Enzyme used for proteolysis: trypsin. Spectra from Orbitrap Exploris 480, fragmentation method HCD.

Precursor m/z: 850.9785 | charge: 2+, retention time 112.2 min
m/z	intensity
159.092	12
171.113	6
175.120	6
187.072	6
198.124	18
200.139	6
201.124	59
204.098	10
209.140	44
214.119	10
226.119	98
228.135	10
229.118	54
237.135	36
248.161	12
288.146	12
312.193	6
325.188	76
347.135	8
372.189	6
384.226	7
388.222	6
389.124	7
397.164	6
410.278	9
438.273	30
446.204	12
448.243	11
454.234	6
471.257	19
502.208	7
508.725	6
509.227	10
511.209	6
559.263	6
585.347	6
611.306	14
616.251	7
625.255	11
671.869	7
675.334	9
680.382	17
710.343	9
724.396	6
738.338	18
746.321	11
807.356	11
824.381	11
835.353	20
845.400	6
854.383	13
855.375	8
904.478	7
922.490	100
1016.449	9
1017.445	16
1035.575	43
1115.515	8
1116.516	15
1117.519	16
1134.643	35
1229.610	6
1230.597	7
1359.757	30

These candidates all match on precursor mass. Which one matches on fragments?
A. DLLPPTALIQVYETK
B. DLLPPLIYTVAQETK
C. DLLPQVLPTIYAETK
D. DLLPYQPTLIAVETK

C. Matched b and y ions: 4 for A, 4 for B, 10 for C and 4 for D.

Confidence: 99%
Peak identities: y8 at 922.490, internal-PQV at 325.188, a2 at 201.124, b2 at 229.118, y9 at 1035.575, y10 at 1134.643, y12 at 1359.757, internal-LPQV at 438.273, y12^2 at 680.382, y5 at 611.306, y2 at 248.161, y4 at 448.243, internal-PTIYAE at 675.334, y12-NH3^2 at 671.869, y8-H2O at 904.478, y6 at 724.396, internal-LPT at 312.193